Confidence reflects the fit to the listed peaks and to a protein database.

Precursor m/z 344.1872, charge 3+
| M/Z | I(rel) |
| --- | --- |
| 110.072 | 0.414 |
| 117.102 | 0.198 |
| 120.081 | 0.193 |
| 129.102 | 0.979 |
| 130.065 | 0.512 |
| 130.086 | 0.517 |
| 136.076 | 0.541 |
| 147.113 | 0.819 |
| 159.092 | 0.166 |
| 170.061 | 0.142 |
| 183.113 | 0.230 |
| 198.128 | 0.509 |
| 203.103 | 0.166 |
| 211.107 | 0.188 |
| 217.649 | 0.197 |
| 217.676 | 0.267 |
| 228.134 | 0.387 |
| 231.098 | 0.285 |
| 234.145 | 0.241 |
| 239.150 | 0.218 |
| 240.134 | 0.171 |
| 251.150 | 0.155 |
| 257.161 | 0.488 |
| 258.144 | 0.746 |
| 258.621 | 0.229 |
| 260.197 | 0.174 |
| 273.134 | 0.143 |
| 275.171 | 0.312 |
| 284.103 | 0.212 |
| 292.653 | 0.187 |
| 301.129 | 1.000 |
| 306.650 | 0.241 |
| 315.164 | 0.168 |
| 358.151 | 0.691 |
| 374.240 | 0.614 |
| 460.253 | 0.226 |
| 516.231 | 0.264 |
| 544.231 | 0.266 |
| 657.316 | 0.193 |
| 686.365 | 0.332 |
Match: YHGWLVQK [firm, 99%]
Mods: none
Chemical formula: C50H71N13O11
Calculated mass: 1029.5396 Da
Precursor mass error: +0.2 ppm
Bonds covered: 6 of 7
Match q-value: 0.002
Protein match: Glycolipid transfer protein (Gltp, Q9JL62)
Measured neutral mass: 1029.540 Da
Assignments:
147.113,y1
275.171,y2
374.240,y3
301.129,b2
358.151,b3
544.231,b4
657.316,b5
129.102,y1-H2O
130.086,y1-NH3
257.161,y2-H2O
258.144,y2-NH3
273.134,a2
516.231,a4
228.134,int(VQ)
110.072,imm. H
136.076,imm. Y
159.092,imm. W

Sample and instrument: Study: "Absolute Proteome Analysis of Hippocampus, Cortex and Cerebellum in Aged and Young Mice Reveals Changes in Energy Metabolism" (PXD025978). This one is from Mus musculus. Recorded for this sample: strain: C57BL/10J; extract: SDS lysate, MED FASP LysC and trypsin digest. Digestion of the proteins employed trypsin. Instrument and fragmentation method: Q Exactive HF, HCD.